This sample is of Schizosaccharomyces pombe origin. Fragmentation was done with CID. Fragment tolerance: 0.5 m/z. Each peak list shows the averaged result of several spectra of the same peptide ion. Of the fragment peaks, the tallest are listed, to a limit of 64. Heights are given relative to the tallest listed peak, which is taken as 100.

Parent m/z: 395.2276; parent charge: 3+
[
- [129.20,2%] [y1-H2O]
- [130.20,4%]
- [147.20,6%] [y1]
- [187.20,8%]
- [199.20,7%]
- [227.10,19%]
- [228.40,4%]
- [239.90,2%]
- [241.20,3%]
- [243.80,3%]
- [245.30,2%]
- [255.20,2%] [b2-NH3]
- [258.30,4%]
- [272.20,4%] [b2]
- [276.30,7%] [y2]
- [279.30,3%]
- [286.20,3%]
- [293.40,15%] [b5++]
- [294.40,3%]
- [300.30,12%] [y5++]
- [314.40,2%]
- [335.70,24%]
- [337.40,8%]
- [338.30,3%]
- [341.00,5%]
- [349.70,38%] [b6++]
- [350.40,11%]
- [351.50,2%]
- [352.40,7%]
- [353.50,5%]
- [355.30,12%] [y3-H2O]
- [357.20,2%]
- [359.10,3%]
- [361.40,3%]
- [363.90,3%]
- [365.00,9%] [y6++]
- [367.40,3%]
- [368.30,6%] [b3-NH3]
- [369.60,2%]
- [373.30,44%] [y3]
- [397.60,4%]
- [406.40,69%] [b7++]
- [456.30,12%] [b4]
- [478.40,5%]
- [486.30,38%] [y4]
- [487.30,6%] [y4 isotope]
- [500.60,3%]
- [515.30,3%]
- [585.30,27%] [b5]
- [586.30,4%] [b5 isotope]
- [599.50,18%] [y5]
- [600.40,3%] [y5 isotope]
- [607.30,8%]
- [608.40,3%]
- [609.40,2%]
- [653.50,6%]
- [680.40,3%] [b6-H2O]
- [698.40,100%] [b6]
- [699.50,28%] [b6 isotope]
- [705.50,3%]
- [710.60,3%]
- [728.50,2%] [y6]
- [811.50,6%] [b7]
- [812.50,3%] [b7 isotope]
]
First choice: DRLAELIPEK
Confidence in the match: 99%
Modifications: none | Matched intensity: 72% | Bond coverage: 7 of 9 | Protein: Probable citrate synthase, mitochondrial (cit1, Q10306) | Protein's organism: Schizosaccharomyces pombe | Order not shown by the fragments: D1-R2, L3-A4